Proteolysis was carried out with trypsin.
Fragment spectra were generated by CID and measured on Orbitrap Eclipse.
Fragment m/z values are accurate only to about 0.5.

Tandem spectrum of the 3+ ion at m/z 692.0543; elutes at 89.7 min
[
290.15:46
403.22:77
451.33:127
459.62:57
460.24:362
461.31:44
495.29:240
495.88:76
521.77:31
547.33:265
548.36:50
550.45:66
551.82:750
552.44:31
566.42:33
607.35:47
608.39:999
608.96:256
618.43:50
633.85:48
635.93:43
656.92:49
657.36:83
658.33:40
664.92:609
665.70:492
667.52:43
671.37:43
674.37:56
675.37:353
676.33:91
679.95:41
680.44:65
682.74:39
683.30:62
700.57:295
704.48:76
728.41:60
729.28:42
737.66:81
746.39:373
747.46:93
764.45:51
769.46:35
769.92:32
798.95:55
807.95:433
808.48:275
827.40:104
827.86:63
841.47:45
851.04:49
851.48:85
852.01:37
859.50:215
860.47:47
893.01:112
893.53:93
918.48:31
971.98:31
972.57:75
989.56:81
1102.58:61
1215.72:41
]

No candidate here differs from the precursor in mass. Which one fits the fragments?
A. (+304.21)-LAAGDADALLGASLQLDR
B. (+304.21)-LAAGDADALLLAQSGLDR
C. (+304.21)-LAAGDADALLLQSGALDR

The peptide is (+304.21)-LAAGDADALLLAQSGLDR (B). The counts of b and y ions that match are 11 for A, 15 for B and 13 for C.

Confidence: 99%
Peak assignments:
290.15  y(2) +DR
403.22  y(3) +L
460.24  y(4) +G
547.33  y(5) +S
675.37  y(6) +Q
746.39  y(7) +A
859.50  y(8) +L
972.57  y(9) +L
918.48  b(7)
989.56  b(8) +A
495.29  b(8)^2
1102.58  b(9) +L
551.82  b(9)^2
1215.72  b(10) +L
608.39  b(10)^2
664.92  b(11)^2 +L
700.57  b(12)^2 +A
764.45  b(13)^2 +Q
807.95  b(14)^2 +S
893.01  b(16)^2 +GL
657.36  y(6)-H2O
728.41  y(7)-H2O
841.47  y(8)-H2O
798.95  b(14)-H2O^2
827.40  b(15)-H2O^2
704.48  a(5)
548.36  y(5)+i
676.33  y(6)+i
747.46  y(7)+i
860.47  y(8)+i